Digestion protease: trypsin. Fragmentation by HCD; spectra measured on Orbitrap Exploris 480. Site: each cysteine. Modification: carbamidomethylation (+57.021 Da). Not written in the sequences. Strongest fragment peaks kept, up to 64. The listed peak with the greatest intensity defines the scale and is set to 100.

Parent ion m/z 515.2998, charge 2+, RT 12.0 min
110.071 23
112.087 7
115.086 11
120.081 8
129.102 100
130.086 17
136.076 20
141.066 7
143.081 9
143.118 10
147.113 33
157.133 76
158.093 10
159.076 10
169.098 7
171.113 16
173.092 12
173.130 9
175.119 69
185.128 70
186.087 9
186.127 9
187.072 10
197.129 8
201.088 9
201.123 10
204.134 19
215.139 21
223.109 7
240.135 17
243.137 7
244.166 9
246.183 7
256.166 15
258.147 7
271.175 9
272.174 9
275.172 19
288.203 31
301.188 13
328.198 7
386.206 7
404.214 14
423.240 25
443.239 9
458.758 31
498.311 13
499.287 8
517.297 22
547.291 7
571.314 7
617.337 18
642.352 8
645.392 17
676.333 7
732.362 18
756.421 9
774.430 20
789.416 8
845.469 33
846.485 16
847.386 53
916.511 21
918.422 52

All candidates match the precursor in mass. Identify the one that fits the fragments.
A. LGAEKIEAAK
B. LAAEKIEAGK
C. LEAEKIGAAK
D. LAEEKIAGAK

Candidate B. Matched b and y ions by option: 5 for A, 13 for B, 5 for C and 8 for D.

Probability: 99%
Peaks accounted for:
y1-H2O	129.102
y1-NH3	130.086
y1	147.113
a2	157.133
b2	185.128
y2	204.134
b3	256.166
y3-NH3	258.147
y3	275.172
y4-H2O	386.206
y4	404.214
y8++	423.240
y9++	458.758
y5-H2O	499.287
y5	517.297
y6	645.392
y7-H2O	756.421
y7	774.430
y8	845.469
y9	916.511
Probable second peptide in the scan: IADDQNSLR, 2+, precursor 516.26. Ions: y1 175.119, y2 288.203, y5 617.337, y6 732.362, y7 847.386, y8 918.422